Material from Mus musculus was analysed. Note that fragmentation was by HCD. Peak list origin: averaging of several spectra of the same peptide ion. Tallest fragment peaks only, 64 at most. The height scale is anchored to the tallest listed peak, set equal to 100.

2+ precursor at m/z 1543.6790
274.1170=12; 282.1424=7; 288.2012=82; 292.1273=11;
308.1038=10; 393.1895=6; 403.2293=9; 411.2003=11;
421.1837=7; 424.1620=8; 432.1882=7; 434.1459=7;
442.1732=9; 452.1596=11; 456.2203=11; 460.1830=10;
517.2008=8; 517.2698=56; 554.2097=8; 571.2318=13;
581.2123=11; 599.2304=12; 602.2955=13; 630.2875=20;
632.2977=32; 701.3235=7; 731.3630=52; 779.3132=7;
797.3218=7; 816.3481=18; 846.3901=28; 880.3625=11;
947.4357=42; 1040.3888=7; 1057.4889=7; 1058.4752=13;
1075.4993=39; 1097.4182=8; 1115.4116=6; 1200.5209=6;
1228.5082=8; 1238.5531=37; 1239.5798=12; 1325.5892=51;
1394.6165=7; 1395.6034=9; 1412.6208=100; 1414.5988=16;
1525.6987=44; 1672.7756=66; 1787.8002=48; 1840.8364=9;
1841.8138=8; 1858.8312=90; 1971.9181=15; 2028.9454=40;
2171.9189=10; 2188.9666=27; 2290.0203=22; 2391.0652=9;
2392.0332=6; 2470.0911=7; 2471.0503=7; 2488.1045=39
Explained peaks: 288.2012: y2, 403.2293: y3, 517.2698: y4, 632.2977: y5, 731.3630: y6, 846.3901: y7, 947.4357: y8, 1075.4993: y9, 1238.5531: y10, 1325.5892: y11, 1412.6208: y12, 1525.6987: y13, 1672.7756: y14, 1787.8002: y15, 1858.8312: y16, 1971.9181: y17, 2028.9454: y18, 2188.9666: y19, 2290.0203: y20, 2391.0652: y21, 2488.1045: y22, 292.1273: b3, 599.2304: b5, 797.3218: b7, 1115.4116: b10, 1228.5082: b11, 1057.4889: y9-H2O, 1058.4752: y9-NH3, 1394.6165: y12-H2O, 1395.6034: y12-NH3, 1840.8364: y16-H2O, 1841.8138: y16-NH3, 2171.9189: y19-NH3, 2470.0911: y22-H2O, 274.1170: b3-H2O, 421.1837: b4-H2O, 581.2123: b5-H2O, 779.3132: b7-H2O, 880.3625: b8-H2O, 1040.3888: b9-H2O, 1097.4182: b10-H2O, 571.2318: a5, 1200.5209: a11, 308.1038: int(FC[Carbamidomethyl]), 432.1882: int(TC[Carbamidomethyl]GI), 452.1596: int(GSFC[Carbamidomethyl]), 460.1830: int(C[Carbamidomethyl]PTT), 517.2008: int(PTTC[Carbamidomethyl]G), 630.2875: int(PTTC[Carbamidomethyl]GI), 2392.0332: y21 M+1
What it could be: {"FGSFC[Carbamidomethyl]PTTC[Carbamidomethyl]GIADFLSSYQTDVDNDLR": "99%"}
Formula: C133H196N34O47S2
Calculated monoisotopic mass: 3085.3434 Da
Bond coverage: 22 of 26
Protein: Fibrinogen gamma chain (Fgg, Q8VCM7)
Species: Mus musculus
Residues whose order the peaks leave open: F1-S3, F4-C5, L26-R27